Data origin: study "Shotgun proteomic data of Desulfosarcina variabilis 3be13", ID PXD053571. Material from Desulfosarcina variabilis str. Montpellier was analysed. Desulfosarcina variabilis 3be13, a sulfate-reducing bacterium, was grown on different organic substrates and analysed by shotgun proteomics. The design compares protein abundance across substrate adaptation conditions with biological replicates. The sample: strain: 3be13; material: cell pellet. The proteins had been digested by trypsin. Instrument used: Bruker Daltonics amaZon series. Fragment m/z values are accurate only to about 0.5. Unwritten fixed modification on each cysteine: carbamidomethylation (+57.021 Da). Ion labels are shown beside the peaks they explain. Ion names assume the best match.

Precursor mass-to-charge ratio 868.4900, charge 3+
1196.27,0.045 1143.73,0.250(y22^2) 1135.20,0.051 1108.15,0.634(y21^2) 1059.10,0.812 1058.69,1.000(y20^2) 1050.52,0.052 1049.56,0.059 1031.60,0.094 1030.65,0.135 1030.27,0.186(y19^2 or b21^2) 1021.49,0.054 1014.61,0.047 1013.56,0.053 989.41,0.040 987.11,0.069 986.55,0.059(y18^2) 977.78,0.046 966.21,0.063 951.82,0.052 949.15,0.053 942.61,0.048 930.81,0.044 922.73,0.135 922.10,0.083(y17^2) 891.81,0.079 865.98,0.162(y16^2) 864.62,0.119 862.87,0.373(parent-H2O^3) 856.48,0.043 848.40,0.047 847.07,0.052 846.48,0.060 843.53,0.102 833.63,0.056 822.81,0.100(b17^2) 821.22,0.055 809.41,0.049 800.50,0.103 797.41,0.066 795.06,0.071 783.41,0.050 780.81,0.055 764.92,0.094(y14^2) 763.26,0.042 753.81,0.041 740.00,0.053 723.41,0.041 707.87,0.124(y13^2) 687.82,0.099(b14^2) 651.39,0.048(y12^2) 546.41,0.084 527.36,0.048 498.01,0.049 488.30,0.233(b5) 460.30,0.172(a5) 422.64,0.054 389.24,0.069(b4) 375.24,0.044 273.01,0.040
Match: FGIAVGSELMAILAVATDLADLKER (confidence 0.99)
Molecular formula: C116H195N29O36S
Monoisotopic mass: 2602.4040 Da
Precursor mass error: +16.9 ppm
Intensity explained: 52%
Bonds covered: 11 of 24
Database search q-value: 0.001
Source protein: Formate--tetrahydrofolate ligase (fhs, A0A5K7Z410)
Precursor neutral mass: 2602.448 Da